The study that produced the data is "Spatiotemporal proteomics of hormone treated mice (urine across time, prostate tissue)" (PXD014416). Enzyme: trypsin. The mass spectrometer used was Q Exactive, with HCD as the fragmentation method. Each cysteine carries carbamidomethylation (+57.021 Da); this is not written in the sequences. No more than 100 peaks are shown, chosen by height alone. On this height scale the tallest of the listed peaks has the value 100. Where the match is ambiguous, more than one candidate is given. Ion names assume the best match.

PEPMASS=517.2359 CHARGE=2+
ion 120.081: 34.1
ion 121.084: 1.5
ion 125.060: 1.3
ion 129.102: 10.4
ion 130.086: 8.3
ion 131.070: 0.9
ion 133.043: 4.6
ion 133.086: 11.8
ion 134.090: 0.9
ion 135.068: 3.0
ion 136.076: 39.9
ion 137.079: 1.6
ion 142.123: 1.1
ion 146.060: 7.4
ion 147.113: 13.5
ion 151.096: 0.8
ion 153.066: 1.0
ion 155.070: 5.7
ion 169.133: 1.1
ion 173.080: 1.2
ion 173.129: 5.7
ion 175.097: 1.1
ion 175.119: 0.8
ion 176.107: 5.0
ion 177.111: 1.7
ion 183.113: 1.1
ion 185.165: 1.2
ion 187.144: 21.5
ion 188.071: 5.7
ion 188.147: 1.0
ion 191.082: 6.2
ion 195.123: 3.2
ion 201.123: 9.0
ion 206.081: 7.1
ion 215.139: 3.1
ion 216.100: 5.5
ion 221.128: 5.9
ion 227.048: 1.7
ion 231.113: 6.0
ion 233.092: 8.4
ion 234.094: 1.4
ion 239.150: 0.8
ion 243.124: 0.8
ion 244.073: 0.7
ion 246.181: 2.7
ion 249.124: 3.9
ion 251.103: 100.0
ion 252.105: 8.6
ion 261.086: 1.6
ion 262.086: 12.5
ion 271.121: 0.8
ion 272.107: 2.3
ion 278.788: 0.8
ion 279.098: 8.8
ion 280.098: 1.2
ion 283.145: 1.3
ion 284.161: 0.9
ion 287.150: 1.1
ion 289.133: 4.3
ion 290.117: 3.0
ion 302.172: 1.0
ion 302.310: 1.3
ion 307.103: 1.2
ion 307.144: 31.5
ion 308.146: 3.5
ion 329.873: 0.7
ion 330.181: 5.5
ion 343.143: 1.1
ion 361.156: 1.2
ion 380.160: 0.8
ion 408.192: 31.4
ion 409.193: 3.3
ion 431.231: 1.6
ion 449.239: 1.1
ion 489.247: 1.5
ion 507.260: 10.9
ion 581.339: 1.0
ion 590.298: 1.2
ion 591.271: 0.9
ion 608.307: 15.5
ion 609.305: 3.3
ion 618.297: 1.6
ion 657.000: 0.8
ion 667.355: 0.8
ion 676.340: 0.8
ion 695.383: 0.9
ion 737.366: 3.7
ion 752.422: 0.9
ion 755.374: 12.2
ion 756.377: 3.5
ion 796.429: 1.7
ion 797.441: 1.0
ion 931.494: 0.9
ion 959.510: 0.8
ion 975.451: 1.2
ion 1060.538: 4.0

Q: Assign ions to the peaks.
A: 120.081 -> immonium F | 121.084 -> immonium F 13C | 129.102 -> y_1-H2O | 130.086 -> y_1-NH3 | 133.043 -> immonium C(cam) | 136.076 -> immonium Y | 137.079 -> immonium Y 13C | 147.113 -> y_1 | 173.129 -> int(TV-CO) | 183.113 -> int(TV-H2O) | 201.123 -> int(TV) | 221.128 -> int(FT-CO) | 231.113 -> int(FT-H2O) | 244.073 -> int(TC-H2O) | 249.124 -> int(FT) | 251.103 -> a_2 | 252.105 -> a_2 13C | 261.086 -> b_2-H2O | 262.086 -> int(TC) | 279.098 -> b_2 | 284.161 -> int(TVT-H2O) | 289.133 -> y_2-H2O | 290.117 -> y_2-NH3 | 302.172 -> int(TVT) | 307.144 -> y_2 | 308.146 -> y_2 13C | 343.143 -> int(VTC-H2O) | 361.156 -> int(VTC) | 408.192 -> y_3 | 409.193 -> y_3 13C | 449.239 -> int(FTVT) | 489.247 -> y_4-H2O | 507.260 -> y_4 | 590.298 -> y_5-H2O | 608.307 -> y_5 | 609.305 -> y_5 13C | 737.366 -> y_6-H2O | 755.374 -> y_6 | 756.377 -> y_6 13C

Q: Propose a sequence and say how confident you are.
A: DYFTVTCK
Chance of being right: 99%

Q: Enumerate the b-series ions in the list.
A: b2.

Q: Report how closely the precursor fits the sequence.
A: The calculated m/z equals 517.2366; accordingly, the error equals -1.3 ppm.

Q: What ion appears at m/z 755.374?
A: That's y_6 at m/z 755.374, in other words the last 6 residues (FTVTCK), charge 1+.